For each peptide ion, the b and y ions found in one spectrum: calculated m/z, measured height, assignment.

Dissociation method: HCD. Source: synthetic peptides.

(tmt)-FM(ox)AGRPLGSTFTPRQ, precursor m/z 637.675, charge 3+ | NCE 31
147.076;309 y1,
377.239;132 b1,
400.230;191 y3,
404.720;999 b5++,
501.278;103 y4,
509.789;29 b7++,
524.274;88 b2,
552.296;162 y10++,
581.816;29 b9++,
630.346;29 y11++,
632.339;940 b10++,
648.346;162 y5,
658.857;103 y12++,
694.376;162 y13++,
705.874;132 b11++,
749.394;103 y6,
756.398;338 b12++,
767.893;73 y14++,
836.426;88 y7,
882.974;29 b14++,
893.448;176 y8,
1006.532;29 y9,
1103.584;382 y10

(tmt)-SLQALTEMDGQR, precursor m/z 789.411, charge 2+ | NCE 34
175.119;240 y1,
303.178;10 y2,
317.202;270 b1,
360.199;999 y3,
430.286;190 b2,
475.226;30 y4,
558.345;290 b3,
606.266;110 y5,
629.382;270 b4,
735.309;30 y6,
742.466;200 b5,
836.357;70 y7,
843.514;80 b6,
949.441;60 y8,
972.556;120 b7,
1020.478;90 y9,
1103.597;20 b8,
1148.536;50 y10,
1218.624;140 b9,
1261.620;40 y11,
1403.704;30 b11

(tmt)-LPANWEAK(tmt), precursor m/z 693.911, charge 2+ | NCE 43
343.254;999 b1,
376.276;669 y1,
440.307;80 b2,
447.313;729 y2,
511.344;110 b3,
576.355;440 y3,
625.387;170 b4,
762.435;230 y4,
811.466;30 b5,
876.478;140 y5,
940.509;50 b6,
947.515;90 y6,
1044.568;310 y7